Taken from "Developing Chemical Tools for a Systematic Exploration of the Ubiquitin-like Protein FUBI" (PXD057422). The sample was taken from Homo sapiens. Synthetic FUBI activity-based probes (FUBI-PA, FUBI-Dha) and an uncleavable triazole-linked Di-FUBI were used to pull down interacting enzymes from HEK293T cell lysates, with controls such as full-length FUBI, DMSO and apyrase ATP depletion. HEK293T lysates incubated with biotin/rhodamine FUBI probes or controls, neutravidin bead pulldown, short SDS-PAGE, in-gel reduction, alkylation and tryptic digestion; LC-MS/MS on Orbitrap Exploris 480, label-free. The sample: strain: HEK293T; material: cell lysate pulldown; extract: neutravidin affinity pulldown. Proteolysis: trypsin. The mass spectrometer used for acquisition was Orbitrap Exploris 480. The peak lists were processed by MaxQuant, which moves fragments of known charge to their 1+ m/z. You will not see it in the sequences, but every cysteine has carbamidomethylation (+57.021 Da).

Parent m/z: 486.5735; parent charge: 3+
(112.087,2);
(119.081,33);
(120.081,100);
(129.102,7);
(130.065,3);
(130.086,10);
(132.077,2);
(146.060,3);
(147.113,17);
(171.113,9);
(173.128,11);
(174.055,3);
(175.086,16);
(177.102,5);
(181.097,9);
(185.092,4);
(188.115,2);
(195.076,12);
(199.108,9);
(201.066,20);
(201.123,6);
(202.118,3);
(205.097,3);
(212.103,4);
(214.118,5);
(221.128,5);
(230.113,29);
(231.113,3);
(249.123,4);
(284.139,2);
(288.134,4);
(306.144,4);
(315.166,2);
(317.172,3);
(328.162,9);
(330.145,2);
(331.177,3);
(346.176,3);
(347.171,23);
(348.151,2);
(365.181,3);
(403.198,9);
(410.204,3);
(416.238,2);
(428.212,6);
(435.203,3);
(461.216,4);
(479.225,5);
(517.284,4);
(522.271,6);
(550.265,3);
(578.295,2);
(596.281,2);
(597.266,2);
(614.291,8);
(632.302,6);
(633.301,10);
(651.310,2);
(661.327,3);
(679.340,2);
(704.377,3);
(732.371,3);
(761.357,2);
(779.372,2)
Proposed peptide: TQPTFGFTVNW(diox)K (prob. 90%)
Modifications: dioxidation on W11; Elemental formula: C68H96N16O20; Theoretical neutral mass: 1456.6987 Da; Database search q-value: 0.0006; Protein match: Avidin (AVD, P02701); Position in protein: 84-95; Order not fixed by the main ion series: T1-Q2, P3-T4, F5-G6
Assigned peaks: immonium F 120.081; y1-H2O 129.102; y1-NH3 130.086; y1 147.113; internal PT-CO 171.113; internal TV-CO 173.128; internal FG-CO 177.102; internal PT-H2O 181.097; internal PT 199.108; internal TV 201.123; a2 202.118; internal FG 205.097; b2-H2O 212.103; internal VN 214.118; internal TF-CO 221.128; b2 230.113; internal TF-H2O 231.113; internal TF 249.123; internal TFG-H2O 288.134; internal TFG 306.144; internal TVN 315.166; internal PTF-H2O 328.162; internal PTF 346.176; y2-H2O 347.171; y2-NH3 348.151; y2 365.181; internal PTFG 403.198; b4-H2O 410.204; b4 428.212; y3-H2O 461.216; y3 479.225; internal PTFGF 550.265; y4 578.295; b6-H2O 614.291; b6 632.302; internal PTFGFT 651.310; y5-H2O 661.327; y5 679.340; b7-H2O 761.357; b7 779.372